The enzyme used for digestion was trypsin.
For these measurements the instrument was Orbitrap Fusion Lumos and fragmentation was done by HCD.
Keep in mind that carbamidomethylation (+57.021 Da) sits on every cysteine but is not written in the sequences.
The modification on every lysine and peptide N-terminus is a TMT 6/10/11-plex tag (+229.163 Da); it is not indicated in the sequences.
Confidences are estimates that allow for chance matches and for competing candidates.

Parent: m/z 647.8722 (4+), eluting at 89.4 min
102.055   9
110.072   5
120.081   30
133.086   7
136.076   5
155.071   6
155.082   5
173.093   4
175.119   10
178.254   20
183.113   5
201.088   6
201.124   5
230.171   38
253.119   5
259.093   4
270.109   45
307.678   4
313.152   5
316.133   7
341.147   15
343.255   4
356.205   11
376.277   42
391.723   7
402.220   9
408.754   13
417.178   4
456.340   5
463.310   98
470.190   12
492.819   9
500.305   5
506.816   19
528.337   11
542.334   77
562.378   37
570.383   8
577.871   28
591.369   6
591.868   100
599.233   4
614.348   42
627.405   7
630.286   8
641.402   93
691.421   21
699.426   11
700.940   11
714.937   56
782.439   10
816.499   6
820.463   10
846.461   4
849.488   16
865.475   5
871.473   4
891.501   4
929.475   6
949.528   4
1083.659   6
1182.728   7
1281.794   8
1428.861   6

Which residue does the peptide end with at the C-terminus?
It is lysine (K).

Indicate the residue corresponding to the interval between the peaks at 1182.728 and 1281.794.
The spacing comes out at 99.066. That corresponds to valine (V), residue mass 99.068.

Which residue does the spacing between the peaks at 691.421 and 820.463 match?
Subtraction gives 129.042, which matches the residue mass of glutamate (E) (129.043).

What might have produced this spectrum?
{"GDGKPVAVVFPGDAEEVSK": 0.99}

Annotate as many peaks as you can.
y1 (376.277), y2 (463.310), y3 (562.378), y4 (691.421), y5 (820.463), y6 (891.501), b2 (402.220), b4 (816.499), b4^2+ (408.754), b6^2+ (506.816), b7 (1083.659), b7^2+ (542.334), b8 (1182.728), b8^2+ (591.868), b9 (1281.794), b9^2+ (641.402), b10 (1428.861), b10^2+ (714.937), b13^2+ (849.488), b15^2+ (949.528), int(PG) (155.082), int(AE-28) (173.093), int(AE) (201.088), int(EE) (259.093), int(PGD) (270.109), int(PGDA) (341.147), int(FPGD) (417.178), int(PGDAE) (470.190), int(PGDAEE) (599.233), E immonium (102.055), F immonium (120.081), cleaved tag (230.171)

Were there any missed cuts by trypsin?
It has none.

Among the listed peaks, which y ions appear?
y1, y2, y3, y4, y5 and y6.

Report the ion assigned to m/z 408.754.
The peak at m/z 408.754 is assigned to b4^2+, which represents the first 4 residues (GDGK), charge 2+.

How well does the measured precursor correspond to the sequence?
The computed m/z is 647.8689; the error is therefore +5.1 ppm.